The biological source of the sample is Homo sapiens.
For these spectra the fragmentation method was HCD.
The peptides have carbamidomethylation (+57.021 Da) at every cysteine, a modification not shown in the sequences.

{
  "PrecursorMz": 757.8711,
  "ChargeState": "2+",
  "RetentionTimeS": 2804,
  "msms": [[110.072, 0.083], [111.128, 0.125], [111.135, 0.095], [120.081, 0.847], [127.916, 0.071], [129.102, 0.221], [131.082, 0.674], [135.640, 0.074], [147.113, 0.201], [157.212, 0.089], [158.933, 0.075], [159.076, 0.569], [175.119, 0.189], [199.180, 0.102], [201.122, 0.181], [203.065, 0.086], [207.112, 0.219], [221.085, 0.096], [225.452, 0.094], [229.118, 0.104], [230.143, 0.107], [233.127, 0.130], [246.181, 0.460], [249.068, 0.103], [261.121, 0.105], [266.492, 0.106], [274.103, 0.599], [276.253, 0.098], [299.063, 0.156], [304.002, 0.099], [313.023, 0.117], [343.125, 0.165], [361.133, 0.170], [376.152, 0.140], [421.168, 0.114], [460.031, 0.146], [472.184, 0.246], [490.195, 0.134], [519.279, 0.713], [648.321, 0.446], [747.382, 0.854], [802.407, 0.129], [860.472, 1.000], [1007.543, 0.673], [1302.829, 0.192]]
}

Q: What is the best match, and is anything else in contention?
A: SADSFFIVESGEVK
ID confidence: very strong, 99%

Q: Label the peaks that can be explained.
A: 147.113 y1 | 246.181 y2 | 519.279 y5 | 648.321 y6 | 747.382 y7 | 860.472 y8 | 1007.543 y9 | 159.076 b2 | 274.103 b3 | 361.133 b4 | 129.102 y1-H2O | 343.125 b4-H2O | 490.195 b5-H2O | 131.082 a2 | 201.122 int VE-CO | 203.065 int DS | 229.118 int VE | 421.168 int ADSF | 120.081 imm F

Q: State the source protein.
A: cAMP-dependent protein kinase type II-beta regulatory subunit (PRKAR2B, P31323), residues 309 to 322.

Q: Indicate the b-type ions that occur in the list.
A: b2, b3 and b4.

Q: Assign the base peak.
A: m/z: 860.472 | Ion: y8 | Description: the last 8 residues (IVESGEVK), charge 1+

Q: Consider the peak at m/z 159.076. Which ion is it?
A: Ion b2 is the peak at m/z 159.076: the first 2 residues (SA), charge 1+.